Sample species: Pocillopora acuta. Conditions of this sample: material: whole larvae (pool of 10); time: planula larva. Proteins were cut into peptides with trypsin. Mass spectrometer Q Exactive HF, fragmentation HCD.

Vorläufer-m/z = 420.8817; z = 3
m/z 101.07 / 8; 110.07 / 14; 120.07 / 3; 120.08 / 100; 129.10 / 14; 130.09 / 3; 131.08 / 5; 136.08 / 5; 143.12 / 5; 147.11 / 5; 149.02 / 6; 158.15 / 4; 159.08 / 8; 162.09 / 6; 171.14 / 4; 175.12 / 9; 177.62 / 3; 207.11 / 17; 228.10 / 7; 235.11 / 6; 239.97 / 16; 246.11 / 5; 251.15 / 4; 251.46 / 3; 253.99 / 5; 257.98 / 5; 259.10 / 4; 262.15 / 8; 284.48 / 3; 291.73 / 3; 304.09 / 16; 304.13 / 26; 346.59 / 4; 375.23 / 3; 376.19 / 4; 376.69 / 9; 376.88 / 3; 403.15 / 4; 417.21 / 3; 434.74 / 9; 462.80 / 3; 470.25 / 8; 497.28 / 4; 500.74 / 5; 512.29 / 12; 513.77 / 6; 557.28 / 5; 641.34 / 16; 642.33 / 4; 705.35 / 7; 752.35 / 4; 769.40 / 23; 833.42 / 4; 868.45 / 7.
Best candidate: FSSAVQEHLSR, probability 99%
Modifications: none
Molecular formula: C54H85N17O18
Monoisotopic mass: 1259.6258 Da
Bonds covered: 10 of 10
Protein: Peroxidase (PMEA_00003783, A0AAU9WDK4)
Residues: 581-591
Observed mass: 1259.623 Da
Ion assignments: 175.12 y1; 262.15 y2; 375.23 y3; 512.29 y4; 641.34 y5; 769.40 y6; 868.45 y7; 434.74 y7++; 470.25 y8++; 513.77 y9++; 557.28 y10++; 235.11 b2; 376.19 y6-H2O++; 376.69 y6-NH3++; 304.13 b3-H2O; 207.11 a2; 131.08 int(SA-CO); 159.08 int(SA); 228.10 int(SSA-H2O); 246.11 int(SSA); 251.15 int(HL); 101.07 imm. Q; 110.07 imm. H; 120.08 imm. F